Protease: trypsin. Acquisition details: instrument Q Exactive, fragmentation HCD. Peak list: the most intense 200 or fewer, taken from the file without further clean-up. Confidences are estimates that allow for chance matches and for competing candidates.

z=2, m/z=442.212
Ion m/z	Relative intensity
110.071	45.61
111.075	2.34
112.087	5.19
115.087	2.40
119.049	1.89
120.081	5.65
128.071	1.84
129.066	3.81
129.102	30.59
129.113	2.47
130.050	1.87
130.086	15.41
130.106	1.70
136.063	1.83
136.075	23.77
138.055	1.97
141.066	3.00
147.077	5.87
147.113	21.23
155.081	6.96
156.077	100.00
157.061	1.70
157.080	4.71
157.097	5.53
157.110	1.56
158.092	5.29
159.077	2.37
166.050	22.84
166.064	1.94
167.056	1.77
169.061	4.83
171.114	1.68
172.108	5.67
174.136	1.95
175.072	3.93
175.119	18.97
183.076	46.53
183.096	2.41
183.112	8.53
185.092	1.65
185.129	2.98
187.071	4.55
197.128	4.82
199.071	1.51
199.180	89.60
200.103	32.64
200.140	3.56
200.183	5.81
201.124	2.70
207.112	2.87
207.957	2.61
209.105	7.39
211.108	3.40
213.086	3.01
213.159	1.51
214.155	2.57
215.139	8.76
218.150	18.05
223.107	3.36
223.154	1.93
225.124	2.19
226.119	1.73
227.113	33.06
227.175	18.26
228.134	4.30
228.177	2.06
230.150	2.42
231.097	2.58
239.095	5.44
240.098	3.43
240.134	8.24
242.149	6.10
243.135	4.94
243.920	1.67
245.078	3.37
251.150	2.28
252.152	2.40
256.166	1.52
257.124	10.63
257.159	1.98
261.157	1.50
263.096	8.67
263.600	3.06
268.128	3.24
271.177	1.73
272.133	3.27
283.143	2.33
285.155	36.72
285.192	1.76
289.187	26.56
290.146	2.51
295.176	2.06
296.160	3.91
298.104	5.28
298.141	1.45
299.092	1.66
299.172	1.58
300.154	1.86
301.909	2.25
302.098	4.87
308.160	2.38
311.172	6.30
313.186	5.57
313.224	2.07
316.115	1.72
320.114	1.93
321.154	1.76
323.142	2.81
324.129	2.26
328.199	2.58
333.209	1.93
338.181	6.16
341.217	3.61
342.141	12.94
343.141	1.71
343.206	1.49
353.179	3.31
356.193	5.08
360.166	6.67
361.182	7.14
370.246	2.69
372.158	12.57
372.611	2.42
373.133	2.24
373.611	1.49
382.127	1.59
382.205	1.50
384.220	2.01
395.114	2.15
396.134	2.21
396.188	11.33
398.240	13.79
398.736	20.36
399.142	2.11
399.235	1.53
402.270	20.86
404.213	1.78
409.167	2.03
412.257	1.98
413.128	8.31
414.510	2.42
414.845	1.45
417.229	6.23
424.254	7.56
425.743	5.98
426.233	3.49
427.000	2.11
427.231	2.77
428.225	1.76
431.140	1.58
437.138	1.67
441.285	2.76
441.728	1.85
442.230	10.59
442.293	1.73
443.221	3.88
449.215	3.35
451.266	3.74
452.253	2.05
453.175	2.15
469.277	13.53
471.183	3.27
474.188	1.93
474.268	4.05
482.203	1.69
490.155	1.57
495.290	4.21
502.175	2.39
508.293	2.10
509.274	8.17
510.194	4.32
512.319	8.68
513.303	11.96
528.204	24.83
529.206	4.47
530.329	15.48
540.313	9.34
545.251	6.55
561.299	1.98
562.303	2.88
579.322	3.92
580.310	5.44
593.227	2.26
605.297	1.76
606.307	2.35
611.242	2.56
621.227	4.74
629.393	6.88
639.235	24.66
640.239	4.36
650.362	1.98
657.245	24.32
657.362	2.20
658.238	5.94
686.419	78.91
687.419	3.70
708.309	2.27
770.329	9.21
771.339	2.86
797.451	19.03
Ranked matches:
  LLEGEDAH | 99%
Calculated mass: 882.4083 Da
Backbone bonds with an ion: 7 of 7
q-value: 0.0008
Observed mass: 882.409 Da
Termini: one end was not made by the enzyme
Marked peaks: 156.08 y_1, 227.11 y_2, 342.14 y_3, 471.18 y_4, 528.20 y_5, 657.25 y_6, 770.33 y_7, 227.18 b_2, 209.11 y_2-H2O, 324.13 y_3-H2O, 453.18 y_4-H2O, 510.19 y_5-H2O, 639.24 y_6-H2O, 199.18 a_2, 298.10 internal EGE-H2O, 300.15 internal LEG, 302.10 internal GED, 316.12 internal EGE, 373.13 internal GEDA, 431.14 internal EGED, 110.07 Imm-H, 111.08 Imm-H M+1, 157.08 y_1 M+1, 200.18 a_2 M+1, 228.18 b_2 M+1, 343.14 y_3 M+1, 529.21 y_5 M+1, 640.24 y_6-H2O M+1, 771.34 y_7 M+1